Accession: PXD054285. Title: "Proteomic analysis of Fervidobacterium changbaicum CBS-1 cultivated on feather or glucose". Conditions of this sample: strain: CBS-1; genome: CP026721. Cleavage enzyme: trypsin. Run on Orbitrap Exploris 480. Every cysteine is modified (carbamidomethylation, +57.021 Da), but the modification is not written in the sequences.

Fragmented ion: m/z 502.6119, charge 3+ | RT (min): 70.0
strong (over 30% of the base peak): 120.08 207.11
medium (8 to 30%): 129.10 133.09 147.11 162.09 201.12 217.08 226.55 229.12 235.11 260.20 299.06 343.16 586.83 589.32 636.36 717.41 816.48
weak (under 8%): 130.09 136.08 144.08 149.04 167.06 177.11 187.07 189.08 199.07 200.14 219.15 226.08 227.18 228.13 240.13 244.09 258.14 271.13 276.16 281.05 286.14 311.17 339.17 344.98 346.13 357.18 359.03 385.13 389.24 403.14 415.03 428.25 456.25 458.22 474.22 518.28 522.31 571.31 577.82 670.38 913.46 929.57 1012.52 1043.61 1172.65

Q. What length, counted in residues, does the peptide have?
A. 13 residues in total.

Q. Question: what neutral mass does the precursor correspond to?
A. 1504.814 Da, found by subtracting 1.00728 from the m/z and multiplying the difference by 3.

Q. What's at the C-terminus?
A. Lysine (K)

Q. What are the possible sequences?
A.
1. SFVENIVKAEELK 0.99

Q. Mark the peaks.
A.
* 120.08 = imm. F
* 129.10 = y_1-H2O
* 130.09 = y_1-NH3
* 147.11 = y_1
* 200.14 = int KA
* 201.12 = int VE-CO
* 207.11 = a_2
* 226.08 = int EN-H2O
* 228.13 = int NI
* 229.12 = int VE
* 235.11 = b_2
* 244.09 = int EN
* 260.20 = y_2
* 339.17 = int ENI-H2O
* 343.16 = int VEN
* 357.18 = int ENI
* 389.24 = y_3
* 428.25 = int VKAE
* 456.25 = int VENI
* 458.22 = int KAEE
* 518.28 = y_4
* 522.31 = y_9++
* 571.31 = y_5-H2O
* 577.82 = y_10-H2O++
* 586.83 = y_10++
* 589.32 = y_5
* 636.36 = y_11++
* 717.41 = y_6
* 816.48 = y_7
* 929.57 = y_8
* 1043.61 = y_9
* 1172.65 = y_10

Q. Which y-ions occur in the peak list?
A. y1, y2, y3, y4, y5, y6, y7, y8, y9, y10 and y11.